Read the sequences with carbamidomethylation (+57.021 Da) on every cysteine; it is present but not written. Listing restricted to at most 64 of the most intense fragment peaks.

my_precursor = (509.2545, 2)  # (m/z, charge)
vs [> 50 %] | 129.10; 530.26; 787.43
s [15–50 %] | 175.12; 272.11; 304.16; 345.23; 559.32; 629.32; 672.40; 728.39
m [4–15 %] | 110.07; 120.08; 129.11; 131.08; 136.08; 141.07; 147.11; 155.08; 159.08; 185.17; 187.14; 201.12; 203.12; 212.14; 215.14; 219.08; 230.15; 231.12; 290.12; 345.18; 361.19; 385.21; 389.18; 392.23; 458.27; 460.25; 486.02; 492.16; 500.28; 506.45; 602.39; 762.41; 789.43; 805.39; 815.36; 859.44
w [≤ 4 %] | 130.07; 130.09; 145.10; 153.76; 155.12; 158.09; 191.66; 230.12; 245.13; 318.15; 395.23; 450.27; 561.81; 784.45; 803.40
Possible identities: {"ASMVVPEER": "almost certain"}
Precursor error: -1.6 ppm | Bonds covered: 6 of 8 | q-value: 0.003 | From protein: DNA repair endonuclease XPF (ERCC4, Q92889) | Residues whose order the peaks leave open: A1-S2, P6-E7
Peak annotations:
  129.11 imm(R)
  131.08 a2
  141.07 b2-H2O
  158.09 y1-NH3
  159.08 b2
  175.12 y1
  272.11 b3-H2O
  290.12 b3
  304.16 y2
  318.15 int(SMV)
  361.19 a4
  389.18 b4
  530.26 y4
  629.32 y5
  728.39 y6
  859.44 y7

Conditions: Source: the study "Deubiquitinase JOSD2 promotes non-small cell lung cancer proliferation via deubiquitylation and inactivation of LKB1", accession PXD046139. The sample derives from Homo sapiens. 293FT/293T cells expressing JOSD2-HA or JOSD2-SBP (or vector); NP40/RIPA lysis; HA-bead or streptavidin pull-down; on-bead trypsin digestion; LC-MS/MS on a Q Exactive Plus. Enzyme used for proteolysis: trypsin. Acquired on Q Exactive Plus with HCD.